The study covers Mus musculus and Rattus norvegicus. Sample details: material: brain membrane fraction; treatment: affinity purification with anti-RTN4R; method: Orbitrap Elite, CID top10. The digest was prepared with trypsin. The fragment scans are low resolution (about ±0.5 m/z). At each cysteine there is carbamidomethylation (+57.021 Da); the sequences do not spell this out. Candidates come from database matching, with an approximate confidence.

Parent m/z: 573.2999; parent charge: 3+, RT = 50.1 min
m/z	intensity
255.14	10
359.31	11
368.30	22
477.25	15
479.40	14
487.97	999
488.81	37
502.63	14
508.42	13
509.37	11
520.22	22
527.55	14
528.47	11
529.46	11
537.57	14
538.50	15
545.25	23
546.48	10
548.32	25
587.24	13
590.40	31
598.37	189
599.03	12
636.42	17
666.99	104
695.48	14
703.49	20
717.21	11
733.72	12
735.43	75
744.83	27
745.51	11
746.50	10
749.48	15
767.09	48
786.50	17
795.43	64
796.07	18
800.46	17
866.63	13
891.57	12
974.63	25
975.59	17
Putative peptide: KTVTDFCYLLDKSK
Est. probability: 90%
Other contenders: none found
Modifications: only the fixed ones; Molecular formula: C77H124N18O24S; Mass error: +1.3 ppm; Intensity explained: 8%; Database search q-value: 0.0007; Neutral mass: 1716.878 Da; Order taken from the database: V3-D5, F6-Y8, L10-K14
Fragment ions: 545.25 [b5] | 590.40 [y5] | 703.49 [y6] | 744.83 [y12²⁺] | 795.43 [y13²⁺]